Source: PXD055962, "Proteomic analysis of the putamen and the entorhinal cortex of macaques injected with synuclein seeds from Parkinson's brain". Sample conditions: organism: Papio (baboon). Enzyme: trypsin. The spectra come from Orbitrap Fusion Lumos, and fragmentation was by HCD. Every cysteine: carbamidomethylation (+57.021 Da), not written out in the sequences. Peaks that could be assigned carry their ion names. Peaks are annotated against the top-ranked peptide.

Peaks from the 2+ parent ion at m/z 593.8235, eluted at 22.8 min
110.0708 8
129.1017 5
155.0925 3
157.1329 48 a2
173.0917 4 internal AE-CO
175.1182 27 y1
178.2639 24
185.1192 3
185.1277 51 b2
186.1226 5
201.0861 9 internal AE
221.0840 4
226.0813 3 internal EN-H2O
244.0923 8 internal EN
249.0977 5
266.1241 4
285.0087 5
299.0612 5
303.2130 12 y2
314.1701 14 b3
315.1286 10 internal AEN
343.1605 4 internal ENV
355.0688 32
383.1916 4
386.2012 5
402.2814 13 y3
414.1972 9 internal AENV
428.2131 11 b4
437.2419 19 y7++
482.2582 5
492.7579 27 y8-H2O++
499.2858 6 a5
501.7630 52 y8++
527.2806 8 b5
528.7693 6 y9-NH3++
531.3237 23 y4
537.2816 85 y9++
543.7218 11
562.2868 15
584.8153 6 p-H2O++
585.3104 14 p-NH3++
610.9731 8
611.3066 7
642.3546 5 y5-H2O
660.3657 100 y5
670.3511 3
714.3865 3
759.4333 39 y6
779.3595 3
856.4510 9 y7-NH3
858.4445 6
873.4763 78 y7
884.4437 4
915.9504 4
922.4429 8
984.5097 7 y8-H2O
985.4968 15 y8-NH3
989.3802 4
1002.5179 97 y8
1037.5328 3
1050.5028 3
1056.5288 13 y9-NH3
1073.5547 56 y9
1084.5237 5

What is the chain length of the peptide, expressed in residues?
10 residues.

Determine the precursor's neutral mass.
(m/z − 1.00728) × 2 = 1185.632 Da.

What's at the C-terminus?
That is arginine (R).

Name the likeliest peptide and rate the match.
IAENVEEVKR [99%]

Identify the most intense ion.
For m/z 660.3657, the assignment is y5: the last 5 residues (EEVKR), charge 1+.